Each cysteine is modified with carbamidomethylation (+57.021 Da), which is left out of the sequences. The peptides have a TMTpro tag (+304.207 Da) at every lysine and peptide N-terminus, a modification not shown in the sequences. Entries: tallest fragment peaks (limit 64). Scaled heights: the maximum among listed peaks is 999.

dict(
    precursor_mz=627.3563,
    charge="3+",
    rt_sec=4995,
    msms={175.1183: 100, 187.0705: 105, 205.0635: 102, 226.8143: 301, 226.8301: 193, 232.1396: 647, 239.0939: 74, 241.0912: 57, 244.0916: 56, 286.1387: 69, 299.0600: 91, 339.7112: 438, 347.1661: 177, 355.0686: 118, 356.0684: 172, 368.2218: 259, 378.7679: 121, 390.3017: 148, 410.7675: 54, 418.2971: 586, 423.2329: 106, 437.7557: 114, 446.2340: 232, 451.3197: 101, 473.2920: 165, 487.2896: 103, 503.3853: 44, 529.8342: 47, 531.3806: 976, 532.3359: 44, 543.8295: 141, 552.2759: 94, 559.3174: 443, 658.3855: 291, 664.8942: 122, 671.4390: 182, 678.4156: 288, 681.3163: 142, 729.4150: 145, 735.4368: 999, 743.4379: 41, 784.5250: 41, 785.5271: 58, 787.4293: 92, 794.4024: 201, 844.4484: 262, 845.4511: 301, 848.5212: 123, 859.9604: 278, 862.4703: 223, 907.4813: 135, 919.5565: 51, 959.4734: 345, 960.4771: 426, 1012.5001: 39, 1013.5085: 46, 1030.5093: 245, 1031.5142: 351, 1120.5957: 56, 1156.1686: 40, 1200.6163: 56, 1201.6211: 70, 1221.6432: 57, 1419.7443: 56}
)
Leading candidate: RGIENVIIEEFTR
Assignment confidence: 90%
Modified residues: only the fixed ones | Monoisotopic mass: 1879.0488 Da | Cleavages seen: 9 of 12 | Source protein: Riboflavin biosynthesis protein (ribC, Q6MMW6) | Location: 84-96 | Residues whose order the peaks leave open: G2-E4, F11-T12
Fragment matches:
794.4024,y6
729.4150,b10++
681.3163,y5
543.8295,b7++
907.4813,y7
664.8942,b9++
437.7557,b5++
423.2329,y3
487.2896,b6++
175.1183,y1
552.2759,y4
1120.5957,y9
1419.7443,y12
743.4379,b4-NH3
Looks chimeric with: LIM[+15.9949]GLADGEVLVDGR/3 at m/z 626.68, with y2 232.1396, y3 347.1661, y4 446.2340, b2 531.3806, y5 559.3174, y6 658.3855, b3 678.4156, b4 735.4368, y7 787.4293, y8 844.4484, b5 848.5212, b6 919.5565, y9 959.4734, y10 1030.5093, y12 1200.6163

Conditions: Taxon: Bdellovibrio bacteriovorus HD100. The proteins were cleaved with trypsin. These spectra were measured on Orbitrap Fusion Lumos.